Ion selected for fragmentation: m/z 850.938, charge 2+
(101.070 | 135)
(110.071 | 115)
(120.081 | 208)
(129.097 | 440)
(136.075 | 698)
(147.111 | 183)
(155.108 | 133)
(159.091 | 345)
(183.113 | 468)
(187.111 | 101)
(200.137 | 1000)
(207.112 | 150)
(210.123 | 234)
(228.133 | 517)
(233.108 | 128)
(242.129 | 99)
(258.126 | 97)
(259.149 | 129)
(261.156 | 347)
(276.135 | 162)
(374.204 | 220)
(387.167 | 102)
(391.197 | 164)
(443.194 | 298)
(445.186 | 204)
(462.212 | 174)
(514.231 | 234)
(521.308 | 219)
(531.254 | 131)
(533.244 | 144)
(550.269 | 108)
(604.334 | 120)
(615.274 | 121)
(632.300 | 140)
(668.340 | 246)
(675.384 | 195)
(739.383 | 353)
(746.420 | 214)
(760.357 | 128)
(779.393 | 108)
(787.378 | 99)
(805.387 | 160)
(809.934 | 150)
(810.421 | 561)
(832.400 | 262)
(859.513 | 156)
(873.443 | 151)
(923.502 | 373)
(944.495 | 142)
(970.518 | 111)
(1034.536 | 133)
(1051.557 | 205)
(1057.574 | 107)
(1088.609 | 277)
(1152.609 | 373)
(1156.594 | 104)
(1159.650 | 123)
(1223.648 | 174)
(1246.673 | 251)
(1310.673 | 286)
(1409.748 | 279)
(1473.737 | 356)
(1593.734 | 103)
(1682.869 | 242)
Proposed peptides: {"QVYSATQLAAM[Oxidation]FINK": 0.99}
PTMs: oxidation on M11 | Elemental formula: C76H121N19O23S | Matched intensity: 61% | Residues the ladder does not order: Q1-V2, F12-I13
Fragment annotation: 101.070 = a1 | 120.081 = imm. F | 136.075 = imm. Y | 147.111 = y1 | 200.137 = a2 | 210.123 = b2-H2O | 228.133 = b2 | 261.156 = y2 | 391.197 = b3 | 521.308 = y4 | 531.254 = b5-H2O | 632.300 = b6-H2O | 668.340 = y5 | 675.384 = y6-CH4SO | 739.383 = y6 | 746.420 = y7-CH4SO | 760.357 = b7-H2O | 810.421 = y7 | 873.443 = b8-H2O | 923.502 = y8 | 944.495 = b9-H2O | 1034.536 = y9-NH3 | 1051.557 = y9 | 1088.609 = y10-CH4SO | 1152.609 = y10 | 1159.650 = y11-CH4SO | 1223.648 = y11 | 1246.673 = y12-CH4SO | 1310.673 = y12 | 1409.748 = y13-CH4SO | 1473.737 = y13

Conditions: Digest: trypsin.